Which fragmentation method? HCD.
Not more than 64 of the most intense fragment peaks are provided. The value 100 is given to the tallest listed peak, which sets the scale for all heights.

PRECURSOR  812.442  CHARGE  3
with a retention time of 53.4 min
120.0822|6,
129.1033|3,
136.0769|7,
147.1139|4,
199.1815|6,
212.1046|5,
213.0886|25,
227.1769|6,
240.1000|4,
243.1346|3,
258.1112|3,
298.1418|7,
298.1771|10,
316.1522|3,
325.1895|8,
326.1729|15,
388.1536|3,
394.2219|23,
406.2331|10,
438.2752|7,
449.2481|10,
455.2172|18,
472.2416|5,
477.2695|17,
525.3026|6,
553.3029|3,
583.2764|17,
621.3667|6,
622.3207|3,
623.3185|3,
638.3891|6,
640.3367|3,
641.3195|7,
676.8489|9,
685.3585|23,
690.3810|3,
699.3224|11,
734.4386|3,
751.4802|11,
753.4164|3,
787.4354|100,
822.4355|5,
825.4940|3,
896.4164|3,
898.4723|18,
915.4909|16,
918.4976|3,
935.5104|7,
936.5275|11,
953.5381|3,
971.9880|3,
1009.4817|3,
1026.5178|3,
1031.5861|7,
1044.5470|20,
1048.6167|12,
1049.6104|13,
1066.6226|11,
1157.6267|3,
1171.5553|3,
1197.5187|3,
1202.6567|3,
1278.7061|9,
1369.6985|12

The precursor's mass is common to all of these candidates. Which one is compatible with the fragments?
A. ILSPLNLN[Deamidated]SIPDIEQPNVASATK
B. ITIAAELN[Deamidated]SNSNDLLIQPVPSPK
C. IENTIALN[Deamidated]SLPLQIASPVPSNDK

A, that is, ILSPLNLN[Deamidated]SIPDIEQPNVASATK.

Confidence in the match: secure
Peak annotations: 129.1033 = y1-H2O, 147.1139 = y1, 199.1815 = a2, 212.1046 = internal PN, 213.0886 = internal PD, 227.1769 = b2, 240.1000 = internal EQ-H2O, 243.1346 = internal IE, 258.1112 = internal EQ, 298.1418 = internal LN[Deamidated]S-H2O, 298.1771 = internal LSP, 316.1522 = internal LN[Deamidated]S, 325.1895 = internal PLN, 326.1729 = internal IPD, 394.2219 = y8²⁺, 406.2331 = y4, 438.2752 = internal PLNL, 449.2481 = y9-H2O²⁺, 455.2172 = internal PDIE, 477.2695 = y5, 553.3029 = internal PLNLN[Deamidated], 583.2764 = internal PDIEQ, 621.3667 = b6-NH3, 638.3891 = b6, 640.3367 = internal PLNLN[Deamidated]S, 676.8489 = y13-NH3²⁺, 685.3585 = y13²⁺, 690.3810 = y7, 751.4802 = b7, 787.4354 = y8, 898.4723 = y9-NH3, 915.4909 = y9, 953.5381 = b9, 1026.5178 = y10-H2O, 1044.5470 = y10, 1048.6167 = b10-H2O, 1066.6226 = b10, 1157.6267 = y11, 1278.7061 = b12, 1369.6985 = y13